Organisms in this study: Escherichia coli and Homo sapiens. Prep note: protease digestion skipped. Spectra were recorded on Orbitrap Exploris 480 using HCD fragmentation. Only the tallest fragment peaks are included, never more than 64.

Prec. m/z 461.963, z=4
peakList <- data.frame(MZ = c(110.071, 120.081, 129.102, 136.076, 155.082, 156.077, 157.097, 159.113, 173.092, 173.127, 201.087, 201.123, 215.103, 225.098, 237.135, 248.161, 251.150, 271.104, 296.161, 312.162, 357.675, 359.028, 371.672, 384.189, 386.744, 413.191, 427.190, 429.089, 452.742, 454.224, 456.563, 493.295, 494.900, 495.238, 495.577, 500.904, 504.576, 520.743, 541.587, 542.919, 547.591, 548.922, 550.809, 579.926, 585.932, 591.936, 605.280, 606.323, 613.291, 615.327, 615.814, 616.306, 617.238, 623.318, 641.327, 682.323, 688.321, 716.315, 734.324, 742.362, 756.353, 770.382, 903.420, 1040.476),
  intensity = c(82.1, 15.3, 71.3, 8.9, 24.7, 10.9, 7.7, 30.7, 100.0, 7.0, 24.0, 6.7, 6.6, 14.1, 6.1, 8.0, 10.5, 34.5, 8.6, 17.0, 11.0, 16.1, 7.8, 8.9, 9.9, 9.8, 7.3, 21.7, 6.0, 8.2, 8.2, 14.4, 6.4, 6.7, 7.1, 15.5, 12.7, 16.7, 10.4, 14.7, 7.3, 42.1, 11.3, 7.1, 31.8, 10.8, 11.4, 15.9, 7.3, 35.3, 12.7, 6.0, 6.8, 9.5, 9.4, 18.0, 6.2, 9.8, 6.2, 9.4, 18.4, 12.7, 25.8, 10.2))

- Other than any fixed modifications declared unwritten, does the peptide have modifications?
  Modifications to report: none.

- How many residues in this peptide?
  The peptide has 16 residues.

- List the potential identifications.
  AEGSHSHVHFDEKLHD (almost certain, 99%)

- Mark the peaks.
  immonium H = 110.071; immonium F = 120.081; a(2) = 173.092; b(2) = 201.087; internal SH = 225.098; internal HV = 237.135; internal LH = 251.150; y(2) = 271.104; y(5)-H2O++ = 312.162; y(3) = 384.189; y(12)+++ = 500.904; y(8)++ = 520.743; y(14)+++ = 548.922; y(15)+++ = 591.936; y(5)-H2O = 623.318; y(5) = 641.327; y(11)++ = 682.323; y(6) = 756.353; y(7) = 903.420; y(8) = 1040.476